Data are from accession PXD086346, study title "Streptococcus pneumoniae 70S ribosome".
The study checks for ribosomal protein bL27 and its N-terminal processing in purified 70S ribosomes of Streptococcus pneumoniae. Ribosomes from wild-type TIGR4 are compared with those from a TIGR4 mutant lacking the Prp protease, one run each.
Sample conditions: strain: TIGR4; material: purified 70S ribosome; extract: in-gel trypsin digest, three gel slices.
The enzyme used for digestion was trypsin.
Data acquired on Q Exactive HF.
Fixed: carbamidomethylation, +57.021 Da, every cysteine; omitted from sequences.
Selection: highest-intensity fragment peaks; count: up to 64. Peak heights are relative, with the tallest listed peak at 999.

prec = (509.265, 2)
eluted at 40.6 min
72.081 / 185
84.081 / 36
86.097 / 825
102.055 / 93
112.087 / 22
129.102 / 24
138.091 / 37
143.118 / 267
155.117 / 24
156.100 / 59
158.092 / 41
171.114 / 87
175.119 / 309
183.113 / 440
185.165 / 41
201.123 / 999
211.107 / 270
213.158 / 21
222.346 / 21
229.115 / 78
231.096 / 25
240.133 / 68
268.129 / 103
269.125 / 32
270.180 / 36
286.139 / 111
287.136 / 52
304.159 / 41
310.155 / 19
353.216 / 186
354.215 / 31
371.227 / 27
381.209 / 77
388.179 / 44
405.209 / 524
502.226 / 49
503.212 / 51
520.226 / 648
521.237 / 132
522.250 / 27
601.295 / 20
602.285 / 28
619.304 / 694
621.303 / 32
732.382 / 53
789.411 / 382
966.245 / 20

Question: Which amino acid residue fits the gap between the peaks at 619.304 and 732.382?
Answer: Between the peaks lies a gap of 113.078, matching leucine or isoleucine (L/I), for which the residue mass is 113.084.

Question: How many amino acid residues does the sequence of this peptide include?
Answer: 9 residues.

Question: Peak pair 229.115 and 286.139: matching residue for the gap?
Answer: The peaks are 57.024 apart, matching glycine (G) with residue mass 57.021.

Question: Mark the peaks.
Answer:
ion	m/z
y1 +R	175.12
y2 +E	304.16
y3 +T	405.21
y4 +D	520.23
y5 +V	619.30
y5^2+	310.16
y6 +L	732.38
y7 +G	789.41
b2 +EV	229.12
b3 +G	286.14
y1-NH3	158.09
y2-NH3	287.14
y3-NH3	388.18
y4-H2O	502.23
y4-NH3	503.21
y5-H2O	601.30
y5-NH3	602.29
b2-H2O	211.11
b3-H2O	268.13
b4-H2O	381.21
a1	102.06
a2	201.12
internal-GL-CO	143.12
internal-GL	171.11
internal-LV-CO	185.17
internal-LV	213.16
internal-TE	231.10
internal-VGL	270.18
imm(V)	72.08
imm(L/I)	86.10
imm(R-NH3)	112.09

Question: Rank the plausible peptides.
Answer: EVGLVDTER (0.99)

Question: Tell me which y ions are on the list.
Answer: y1, y2, y3, y4, y5, y6 and y7.

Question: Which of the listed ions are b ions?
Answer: b2 and b3.